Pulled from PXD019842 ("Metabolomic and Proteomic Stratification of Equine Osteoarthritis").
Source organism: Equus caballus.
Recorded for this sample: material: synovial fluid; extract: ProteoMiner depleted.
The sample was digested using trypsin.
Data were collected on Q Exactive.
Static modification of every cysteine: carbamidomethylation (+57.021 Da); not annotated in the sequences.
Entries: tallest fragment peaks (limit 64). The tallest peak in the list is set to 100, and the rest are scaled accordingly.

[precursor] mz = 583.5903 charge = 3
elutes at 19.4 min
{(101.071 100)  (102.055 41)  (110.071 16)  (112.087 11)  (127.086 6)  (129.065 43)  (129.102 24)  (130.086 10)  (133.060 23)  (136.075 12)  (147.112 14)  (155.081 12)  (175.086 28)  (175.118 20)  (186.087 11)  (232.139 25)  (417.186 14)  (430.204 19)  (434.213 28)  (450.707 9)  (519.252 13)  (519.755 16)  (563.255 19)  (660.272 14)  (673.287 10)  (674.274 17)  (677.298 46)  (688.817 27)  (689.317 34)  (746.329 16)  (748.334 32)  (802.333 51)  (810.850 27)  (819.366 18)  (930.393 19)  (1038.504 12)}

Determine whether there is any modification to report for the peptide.
Yes - oxidation on W14.

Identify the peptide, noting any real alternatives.
GAEDSRADQAANEW[Oxidation]GR, probability 90%

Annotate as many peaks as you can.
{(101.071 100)[a2]  (102.055 41)[immonium E]  (110.071 16)[unassigned]  (112.087 11)[immonium R-NH3]  (127.086 6)[unassigned]  (129.065 43)[b2]  (129.102 24)[unassigned]  (130.086 10)[unassigned]  (133.060 23)[unassigned]  (136.075 12)[unassigned]  (147.112 14)[unassigned]  (155.081 12)[unassigned]  (175.086 28)[unassigned]  (175.118 20)[y1]  (186.087 11)[internal-AN]  (232.139 25)[y2]  (417.186 14)[y3-NH3]  (430.204 19)[internal-DSRA]  (434.213 28)[y3]  (450.707 9)[unassigned]  (519.252 13)[unassigned]  (519.755 16)[unassigned]  (563.255 19)[y4]  (660.272 14)[y5-NH3]  (673.287 10)[unassigned]  (674.274 17)[unassigned]  (677.298 46)[y5]  (688.817 27)[y12(2+)]  (689.317 34)[y12(2+) 13C]  (746.329 16)[y13(2+)]  (748.334 32)[y6]  (802.333 51)[b8]  (810.850 27)[y14(2+)]  (819.366 18)[y7]  (930.393 19)[b9]  (1038.504 12)[unassigned]}

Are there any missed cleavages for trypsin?
1 left uncut: after R6.

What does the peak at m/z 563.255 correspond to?
m/z 563.255 is due to y4, that is, the last 4 residues (EWGR), charge 1+.